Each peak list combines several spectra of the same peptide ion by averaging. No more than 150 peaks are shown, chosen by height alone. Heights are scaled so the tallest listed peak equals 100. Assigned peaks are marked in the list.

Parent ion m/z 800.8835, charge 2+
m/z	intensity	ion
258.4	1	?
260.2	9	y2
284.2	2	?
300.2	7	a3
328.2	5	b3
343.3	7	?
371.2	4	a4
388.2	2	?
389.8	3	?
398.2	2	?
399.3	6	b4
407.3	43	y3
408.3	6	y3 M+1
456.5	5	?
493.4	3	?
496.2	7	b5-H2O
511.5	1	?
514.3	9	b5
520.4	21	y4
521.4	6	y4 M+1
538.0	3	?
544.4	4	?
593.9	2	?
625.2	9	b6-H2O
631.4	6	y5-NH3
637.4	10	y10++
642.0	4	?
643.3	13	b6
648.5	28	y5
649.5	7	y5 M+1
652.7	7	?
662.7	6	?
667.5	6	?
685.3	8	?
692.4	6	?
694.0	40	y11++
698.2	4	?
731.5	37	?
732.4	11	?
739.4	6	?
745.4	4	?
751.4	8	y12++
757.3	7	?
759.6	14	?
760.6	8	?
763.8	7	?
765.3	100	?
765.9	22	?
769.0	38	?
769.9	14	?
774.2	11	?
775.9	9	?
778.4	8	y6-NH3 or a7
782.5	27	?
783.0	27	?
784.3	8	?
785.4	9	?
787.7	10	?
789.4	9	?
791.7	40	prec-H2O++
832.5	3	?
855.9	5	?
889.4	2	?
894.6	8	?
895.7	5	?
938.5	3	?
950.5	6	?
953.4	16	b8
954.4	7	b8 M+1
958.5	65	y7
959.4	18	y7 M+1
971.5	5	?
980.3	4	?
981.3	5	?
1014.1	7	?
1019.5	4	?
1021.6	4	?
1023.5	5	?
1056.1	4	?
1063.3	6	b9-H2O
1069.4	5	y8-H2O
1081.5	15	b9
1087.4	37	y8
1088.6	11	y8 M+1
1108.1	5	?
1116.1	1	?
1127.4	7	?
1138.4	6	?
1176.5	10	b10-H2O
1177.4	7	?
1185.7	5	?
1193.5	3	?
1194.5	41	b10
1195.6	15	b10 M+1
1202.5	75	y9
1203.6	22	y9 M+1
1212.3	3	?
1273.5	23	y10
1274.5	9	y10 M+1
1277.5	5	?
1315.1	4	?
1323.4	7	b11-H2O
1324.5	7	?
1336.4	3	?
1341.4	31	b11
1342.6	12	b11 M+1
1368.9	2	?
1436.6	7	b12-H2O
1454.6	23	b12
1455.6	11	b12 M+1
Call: VDLADEYM[Oxidation]QLM[Oxidation]LK (0.99)
Formula: C69H113N15O24S2
Taxon: Schizosaccharomyces pombe

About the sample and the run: The sample was prepared from Schizosaccharomyces pombe. Fragmented by CID. The fragment scans are low resolution (about ±0.5 m/z).